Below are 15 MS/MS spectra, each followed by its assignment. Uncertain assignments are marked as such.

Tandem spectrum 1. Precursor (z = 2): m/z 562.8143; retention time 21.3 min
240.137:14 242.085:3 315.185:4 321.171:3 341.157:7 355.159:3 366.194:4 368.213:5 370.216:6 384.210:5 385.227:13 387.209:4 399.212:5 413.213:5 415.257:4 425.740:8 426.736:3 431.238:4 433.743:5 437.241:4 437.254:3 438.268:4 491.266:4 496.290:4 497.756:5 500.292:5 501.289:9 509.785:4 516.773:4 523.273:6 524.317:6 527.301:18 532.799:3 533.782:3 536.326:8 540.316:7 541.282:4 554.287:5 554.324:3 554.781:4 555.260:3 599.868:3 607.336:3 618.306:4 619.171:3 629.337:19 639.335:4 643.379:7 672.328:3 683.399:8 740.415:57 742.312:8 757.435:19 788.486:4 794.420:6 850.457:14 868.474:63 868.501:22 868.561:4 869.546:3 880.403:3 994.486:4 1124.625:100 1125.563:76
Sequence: AK(+57.02)QGFVVYR, probability 75%
Matched peaks:
- 240.137: b2-NH3
- 385.227: b7-H2O^2
- 437.254: y3
- 527.301: y8^2
- 536.326: y4
- 683.399: y5
- 740.415: y6
- 868.474: y7
- 1124.625: parent

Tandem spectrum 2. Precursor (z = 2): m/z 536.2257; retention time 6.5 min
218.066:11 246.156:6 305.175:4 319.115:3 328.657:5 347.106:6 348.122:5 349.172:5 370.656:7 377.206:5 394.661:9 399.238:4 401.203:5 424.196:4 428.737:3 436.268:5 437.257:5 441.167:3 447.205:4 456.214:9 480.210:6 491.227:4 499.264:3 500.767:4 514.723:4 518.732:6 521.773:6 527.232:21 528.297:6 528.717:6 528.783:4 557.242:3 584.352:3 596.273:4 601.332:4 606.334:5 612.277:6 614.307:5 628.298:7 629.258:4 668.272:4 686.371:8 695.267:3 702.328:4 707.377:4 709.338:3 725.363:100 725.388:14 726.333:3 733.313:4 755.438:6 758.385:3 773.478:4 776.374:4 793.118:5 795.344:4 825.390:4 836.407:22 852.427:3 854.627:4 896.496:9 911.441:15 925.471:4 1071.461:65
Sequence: C(+57.02)GEPGH(+57.02)MAR, probability 60%
Matched peaks:
- 246.156: y2
- 319.115: a3
- 347.106: b3
- 377.206: y3
- 447.205: y8-H2O^2
- 456.214: y8^2
- 527.232: parent-H2O^2
- 628.298: y5
- 695.267: b6
- 725.363: y6
- 911.441: y8
- 1071.461: parent

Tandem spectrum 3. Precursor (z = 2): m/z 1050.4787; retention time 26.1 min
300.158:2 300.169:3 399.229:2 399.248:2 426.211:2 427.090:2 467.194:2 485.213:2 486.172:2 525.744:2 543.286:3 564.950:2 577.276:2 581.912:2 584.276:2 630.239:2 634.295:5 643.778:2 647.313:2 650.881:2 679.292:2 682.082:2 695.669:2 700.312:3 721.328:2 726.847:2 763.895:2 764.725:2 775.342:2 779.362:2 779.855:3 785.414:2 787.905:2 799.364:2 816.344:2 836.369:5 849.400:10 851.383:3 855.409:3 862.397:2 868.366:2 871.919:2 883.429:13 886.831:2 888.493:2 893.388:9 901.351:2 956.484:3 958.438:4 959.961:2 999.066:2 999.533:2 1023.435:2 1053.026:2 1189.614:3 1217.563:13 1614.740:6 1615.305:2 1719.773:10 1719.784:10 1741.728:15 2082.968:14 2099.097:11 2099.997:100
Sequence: AIDVSGPDGAPVQGN(+0.98)SGGGSSGGR, probability 90%
Elemental formula: C83H134N28O36
Precursor error: -4.1 ppm
Matched peaks:
- 300.158: b3
- 399.229: b4
- 543.286: b6
- 577.276: y7
- 584.276: PVQGN(+0.98)S internal
- 634.295: y8
- 721.328: y9
- 779.362: y18^2
- 799.364: y19-NH3^2
- 836.369: y10
- 851.383: y20^2
- 883.429: b10
- 893.388: y11
- 958.438: y22^2
- 1189.614: b13-H2O
- 1217.563: y14
- 1614.740: y19
- 2099.997: parent

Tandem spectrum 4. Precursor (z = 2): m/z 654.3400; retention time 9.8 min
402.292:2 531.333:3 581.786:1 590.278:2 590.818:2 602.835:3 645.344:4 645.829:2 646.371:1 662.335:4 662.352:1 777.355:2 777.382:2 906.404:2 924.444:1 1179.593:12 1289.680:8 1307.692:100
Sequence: (+57.02)-ARVYDDEVRK, probability 75%
Matched peaks:
- 402.292: y3
- 531.333: y4
- 581.786: y9-NH3^2
- 645.344: parent-H2O^2
- 645.829: parent-NH3^2
- 662.335: b5
- 777.355: b6
- 906.404: b7
- 924.444: y7
- 1179.593: y9

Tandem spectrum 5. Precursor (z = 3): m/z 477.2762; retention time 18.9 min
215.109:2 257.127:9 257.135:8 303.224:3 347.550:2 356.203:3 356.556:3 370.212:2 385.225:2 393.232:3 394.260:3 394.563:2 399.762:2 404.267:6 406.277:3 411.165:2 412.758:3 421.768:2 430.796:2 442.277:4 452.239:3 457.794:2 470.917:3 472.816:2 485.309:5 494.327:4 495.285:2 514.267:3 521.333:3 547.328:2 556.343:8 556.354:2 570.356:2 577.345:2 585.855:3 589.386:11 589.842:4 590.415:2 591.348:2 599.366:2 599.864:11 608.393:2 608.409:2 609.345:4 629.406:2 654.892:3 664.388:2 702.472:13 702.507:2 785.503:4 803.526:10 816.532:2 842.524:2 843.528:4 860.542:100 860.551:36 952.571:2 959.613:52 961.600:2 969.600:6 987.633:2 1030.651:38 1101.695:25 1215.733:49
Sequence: DVNAAVGTIK(+57.02)TKR, probability 90%
Elemental formula: C60H108N20O20
Precursor error: +1.3 ppm
Matched peaks:
- 215.109: b2
- 257.127: NAA internal
- 404.267: y3
- 421.768: y7-H2O^2
- 589.386: y4
- 599.366: y11-H2O^2
- 702.472: y5
- 785.503: y6-H2O
- 803.526: y6
- 842.524: y7-H2O
- 860.542: y7
- 959.613: y8
- 1030.651: y9
- 1101.695: y10
- 1215.733: y11

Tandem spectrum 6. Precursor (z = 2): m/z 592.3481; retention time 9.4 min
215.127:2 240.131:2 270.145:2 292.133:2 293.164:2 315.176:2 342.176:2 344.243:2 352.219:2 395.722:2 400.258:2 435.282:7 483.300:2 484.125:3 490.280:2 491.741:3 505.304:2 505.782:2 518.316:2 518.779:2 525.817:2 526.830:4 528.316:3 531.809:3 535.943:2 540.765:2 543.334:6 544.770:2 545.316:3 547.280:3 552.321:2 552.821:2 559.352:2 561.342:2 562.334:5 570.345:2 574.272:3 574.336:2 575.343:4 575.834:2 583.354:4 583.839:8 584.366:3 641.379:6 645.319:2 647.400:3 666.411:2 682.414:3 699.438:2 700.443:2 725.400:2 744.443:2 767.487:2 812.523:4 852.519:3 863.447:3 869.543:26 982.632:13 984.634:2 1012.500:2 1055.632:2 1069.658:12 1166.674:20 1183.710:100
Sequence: NSIGIRPGK(+57.02)GK, probability 65% / NSIGIRPGKGK(+57.02), probability 5%
Matched peaks (first sequence):
- 483.300: y9-NH3^2
- 543.334: y5
- 583.354: parent-H2O^2
- 583.839: parent-NH3^2
- 641.379: b6
- 682.414: y6-NH3
- 699.438: y6
- 812.523: y7
- 852.519: y8-NH3
- 869.543: y8
- 982.632: y9
- 1069.658: y10
- 1183.710: parent

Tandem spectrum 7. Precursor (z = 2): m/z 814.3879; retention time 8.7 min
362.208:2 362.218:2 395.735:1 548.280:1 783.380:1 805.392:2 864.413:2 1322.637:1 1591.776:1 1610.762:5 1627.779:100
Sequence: GTFSNEKTNTADQSK, probability 60%
Matched peaks:
- 362.208: y3
- 805.392: parent-H2O^2
- 864.413: y8
- 1322.637: y12

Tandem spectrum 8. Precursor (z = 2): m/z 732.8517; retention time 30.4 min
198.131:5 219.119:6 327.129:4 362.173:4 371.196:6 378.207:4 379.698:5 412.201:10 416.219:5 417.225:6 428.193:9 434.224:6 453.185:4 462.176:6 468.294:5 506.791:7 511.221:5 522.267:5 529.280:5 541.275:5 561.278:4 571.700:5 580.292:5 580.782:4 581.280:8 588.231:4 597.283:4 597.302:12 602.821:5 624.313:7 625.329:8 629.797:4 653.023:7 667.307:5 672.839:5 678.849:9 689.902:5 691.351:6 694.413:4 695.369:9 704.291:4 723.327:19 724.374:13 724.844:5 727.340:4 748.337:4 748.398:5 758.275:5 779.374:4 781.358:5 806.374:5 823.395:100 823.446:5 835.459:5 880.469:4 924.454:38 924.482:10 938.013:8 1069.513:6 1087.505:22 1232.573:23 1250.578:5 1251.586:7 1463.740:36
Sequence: LTYYTPEYE(+57.02)TK, probability 60% / LTYYTPEYETK(+57.02), probability 15%
Matched peaks (first sequence):
- 362.173: YTP internal
- 378.207: b3
- 412.201: y6^2
- 416.219: y3-H2O
- 434.224: y3
- 541.275: b4
- 597.302: y4
- 624.313: b5-H2O
- 667.307: y10-H2O^2
- 806.374: y6-NH3
- 823.395: y6
- 924.454: y7
- 1069.513: y8-H2O
- 1087.505: y8
- 1232.573: y9-H2O
- 1250.578: y9
- 1251.586: y9 iso1

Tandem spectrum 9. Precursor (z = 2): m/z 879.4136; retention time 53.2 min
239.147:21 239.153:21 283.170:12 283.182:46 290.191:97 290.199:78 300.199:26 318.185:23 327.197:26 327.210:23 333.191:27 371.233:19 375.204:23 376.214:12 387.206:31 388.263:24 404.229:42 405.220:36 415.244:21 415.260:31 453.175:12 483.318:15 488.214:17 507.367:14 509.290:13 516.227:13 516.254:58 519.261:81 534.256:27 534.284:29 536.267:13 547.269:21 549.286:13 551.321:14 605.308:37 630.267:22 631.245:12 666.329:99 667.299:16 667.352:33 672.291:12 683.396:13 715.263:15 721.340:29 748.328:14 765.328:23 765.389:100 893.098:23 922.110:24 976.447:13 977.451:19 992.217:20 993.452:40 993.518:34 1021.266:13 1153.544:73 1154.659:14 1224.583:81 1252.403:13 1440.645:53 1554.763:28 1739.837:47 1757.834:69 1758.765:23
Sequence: (+57.02)-FLSEAC(+57.02)DLVFDAASR, probability 75%
Matched peaks:
- 290.191: a2
- 318.185: b2
- 333.191: y3
- 387.206: b3-H2O
- 404.229: y4
- 405.220: b3
- 516.254: b4-H2O
- 519.261: y5
- 534.256: b4
- 605.308: b5
- 666.329: y6
- 765.328: b6
- 765.389: y7
- 993.452: b8
- 993.518: y9
- 1153.544: y10
- 1224.583: y11
- 1440.645: y13
- 1757.834: parent

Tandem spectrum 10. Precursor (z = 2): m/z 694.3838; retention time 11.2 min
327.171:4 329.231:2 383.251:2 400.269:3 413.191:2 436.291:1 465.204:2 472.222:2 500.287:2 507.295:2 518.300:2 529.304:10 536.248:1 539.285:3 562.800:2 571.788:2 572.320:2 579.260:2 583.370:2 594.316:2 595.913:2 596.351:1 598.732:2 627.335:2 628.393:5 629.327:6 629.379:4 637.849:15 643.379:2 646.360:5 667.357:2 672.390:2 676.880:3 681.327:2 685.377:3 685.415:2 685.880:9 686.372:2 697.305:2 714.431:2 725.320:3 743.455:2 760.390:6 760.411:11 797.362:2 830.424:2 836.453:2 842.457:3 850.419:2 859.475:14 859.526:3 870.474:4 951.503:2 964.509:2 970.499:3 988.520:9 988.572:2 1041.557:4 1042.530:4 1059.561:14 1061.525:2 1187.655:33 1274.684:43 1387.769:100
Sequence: ISKAEVNQGNTVK, probability 99%
Elemental formula: C58H102N18O21
Precursor error: +4.6 ppm
Peptide ends: one end was not made by the enzyme
Matched peaks:
- 500.287: y5-H2O
- 518.300: y5
- 529.304: b5
- 562.800: b11-H2O^2
- 629.327: y6-NH3
- 637.849: y12^2
- 646.360: y6
- 685.377: parent-H2O^2
- 685.880: parent-NH3^2
- 760.411: y7
- 842.457: y8-NH3
- 859.475: y8
- 870.474: b8
- 970.499: y9-H2O
- 988.520: y9
- 1041.557: b10
- 1042.530: y10-NH3
- 1059.561: y10
- 1187.655: y11
- 1274.684: y12
- 1387.769: parent

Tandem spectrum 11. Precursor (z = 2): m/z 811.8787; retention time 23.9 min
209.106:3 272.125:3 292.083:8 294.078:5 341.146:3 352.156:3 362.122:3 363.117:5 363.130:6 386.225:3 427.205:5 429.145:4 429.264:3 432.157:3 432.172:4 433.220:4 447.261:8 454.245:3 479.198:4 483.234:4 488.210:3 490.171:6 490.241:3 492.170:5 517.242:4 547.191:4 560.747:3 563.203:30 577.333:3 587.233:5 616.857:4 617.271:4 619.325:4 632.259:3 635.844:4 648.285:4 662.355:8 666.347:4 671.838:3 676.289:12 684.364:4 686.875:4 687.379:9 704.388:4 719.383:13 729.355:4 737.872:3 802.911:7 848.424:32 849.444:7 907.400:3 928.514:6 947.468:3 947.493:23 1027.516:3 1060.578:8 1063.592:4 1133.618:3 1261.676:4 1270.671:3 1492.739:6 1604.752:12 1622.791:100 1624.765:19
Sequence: MC(+57.02)AEAIVEGSQN(+0.98)GKK, probability 45%
Matched peaks:
- 272.125: AEA internal
- 292.083: b2
- 363.117: b3
- 447.261: y4
- 492.170: b4
- 563.203: b5
- 662.355: y6
- 666.347: y13^2
- 676.289: b6
- 719.383: y7
- 848.424: y8
- 947.493: y9
- 1060.578: y10

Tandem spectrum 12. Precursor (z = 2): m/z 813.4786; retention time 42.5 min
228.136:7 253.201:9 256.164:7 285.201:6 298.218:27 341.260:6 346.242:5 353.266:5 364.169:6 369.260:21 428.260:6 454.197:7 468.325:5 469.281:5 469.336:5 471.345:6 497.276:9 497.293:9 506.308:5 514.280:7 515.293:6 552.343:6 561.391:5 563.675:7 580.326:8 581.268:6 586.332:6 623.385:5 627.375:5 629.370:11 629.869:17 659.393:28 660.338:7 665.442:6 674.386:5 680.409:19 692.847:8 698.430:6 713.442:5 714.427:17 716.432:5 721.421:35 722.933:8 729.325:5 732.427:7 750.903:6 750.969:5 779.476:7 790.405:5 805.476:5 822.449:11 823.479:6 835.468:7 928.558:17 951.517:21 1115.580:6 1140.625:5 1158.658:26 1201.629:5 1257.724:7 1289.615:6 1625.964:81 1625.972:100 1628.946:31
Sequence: ALLAVETLTENPKVK, probability 99%
Elemental formula: C73H128N18O23
Precursor error: +1.6 ppm
Peptide ends: one end was not made by the enzyme
Matched peaks:
- 298.218: b3
- 341.260: a4
- 369.260: b4
- 468.325: b5
- 506.308: y9-H2O^2
- 629.370: y11^2
- 629.869: y11^2 iso1
- 680.409: b7-H2O
- 698.430: b7
- 714.427: y6
- 721.421: y13^2
- 928.558: y8
- 1140.625: y10-H2O
- 1158.658: y10
- 1257.724: y11
- 1625.972: parent

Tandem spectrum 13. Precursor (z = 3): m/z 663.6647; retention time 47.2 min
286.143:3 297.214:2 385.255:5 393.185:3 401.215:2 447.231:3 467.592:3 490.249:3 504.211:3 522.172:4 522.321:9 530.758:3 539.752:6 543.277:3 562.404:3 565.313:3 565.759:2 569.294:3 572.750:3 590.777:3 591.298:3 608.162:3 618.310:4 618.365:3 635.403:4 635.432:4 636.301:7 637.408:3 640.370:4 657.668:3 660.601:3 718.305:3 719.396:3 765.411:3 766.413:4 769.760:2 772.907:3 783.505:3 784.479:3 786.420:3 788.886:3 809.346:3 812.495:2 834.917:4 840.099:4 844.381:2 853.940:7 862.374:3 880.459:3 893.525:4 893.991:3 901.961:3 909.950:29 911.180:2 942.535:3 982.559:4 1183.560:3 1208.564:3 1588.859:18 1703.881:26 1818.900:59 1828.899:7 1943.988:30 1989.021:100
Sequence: (+57.02)-IDDGTREYAEFLHLPR, probability 85%
Elemental formula: C88H133N25O28
Precursor error: -1.5 ppm
Matched peaks:
- 286.143: b2
- 385.255: y3
- 522.321: y4
- 539.752: b9^2
- 618.365: y5-NH3
- 635.403: y5
- 657.668: parent-H2O^3
- 766.413: y12^2
- 786.420: y13-NH3^2
- 844.381: b7
- 893.525: y7-H2O
- 909.950: y15^2
- 982.559: y8
- 1588.859: y13
- 1703.881: y14
- 1818.900: y15

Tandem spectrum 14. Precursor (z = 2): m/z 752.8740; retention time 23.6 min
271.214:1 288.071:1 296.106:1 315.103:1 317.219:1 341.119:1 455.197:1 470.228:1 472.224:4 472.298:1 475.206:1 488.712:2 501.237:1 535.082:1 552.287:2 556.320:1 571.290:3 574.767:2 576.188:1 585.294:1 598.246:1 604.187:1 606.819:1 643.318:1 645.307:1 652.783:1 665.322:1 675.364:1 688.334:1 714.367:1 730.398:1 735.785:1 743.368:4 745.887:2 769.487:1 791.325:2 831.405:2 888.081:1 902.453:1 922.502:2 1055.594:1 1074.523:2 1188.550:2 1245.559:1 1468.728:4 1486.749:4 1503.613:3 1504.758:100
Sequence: ARDEVPYANGN(+0.98)GLK, probability 50% / ARDEVPYAN(+0.98)GNGLK, probability 20%
Matched peaks (first sequence):
- 317.219: y3
- 455.197: b4-NH3
- 472.224: b4
- 571.290: b5
- 831.405: b7
- 902.453: b8
- 1188.550: b11
- 1245.559: b12
- 1504.758: parent

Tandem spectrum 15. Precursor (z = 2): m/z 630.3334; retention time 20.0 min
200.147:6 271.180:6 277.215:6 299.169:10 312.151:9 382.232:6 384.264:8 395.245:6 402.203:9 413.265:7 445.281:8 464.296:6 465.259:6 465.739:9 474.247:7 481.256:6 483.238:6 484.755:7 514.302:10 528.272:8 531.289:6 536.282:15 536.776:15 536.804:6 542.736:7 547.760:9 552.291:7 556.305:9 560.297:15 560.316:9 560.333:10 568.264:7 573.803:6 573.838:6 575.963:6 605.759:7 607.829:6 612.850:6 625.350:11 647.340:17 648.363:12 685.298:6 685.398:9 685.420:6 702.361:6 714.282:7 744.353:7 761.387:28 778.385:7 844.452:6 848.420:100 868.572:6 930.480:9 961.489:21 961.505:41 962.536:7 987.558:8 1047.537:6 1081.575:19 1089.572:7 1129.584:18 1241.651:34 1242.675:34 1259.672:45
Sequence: IGQLSNSN(+0.98)GQIK, probability 98%
Elemental formula: C52H90N16O20
Precursor error: +0.4 ppm
Matched peaks:
- 271.180: a3
- 299.169: b3
- 402.203: LSNS internal
- 445.281: y4
- 481.256: y9^2
- 536.282: y10-H2O^2
- 536.776: y10-NH3^2
- 560.316: y5
- 573.803: y11^2
- 647.340: y6
- 744.353: y7-NH3
- 761.387: y7
- 848.420: y8
- 961.489: y9
- 1089.572: y10
- 1259.672: parent

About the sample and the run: Sample origin: Arabidopsis thaliana. Seedling proteins extracted in sucrose/Tris buffer, anti-GFP magnetic bead immunoprecipitation, DTT reduction, iodoacetamide alkylation, trypsin digestion; Easy-nLC 1200 coupled to timsTOF Pro LC-MS/MS. The sample: material: seedlings; time: 10 days; extract: anti-GFP immunoprecipitation. Protein cleavage by trypsin. Data were collected with CID fragmentation on timsTOF Pro.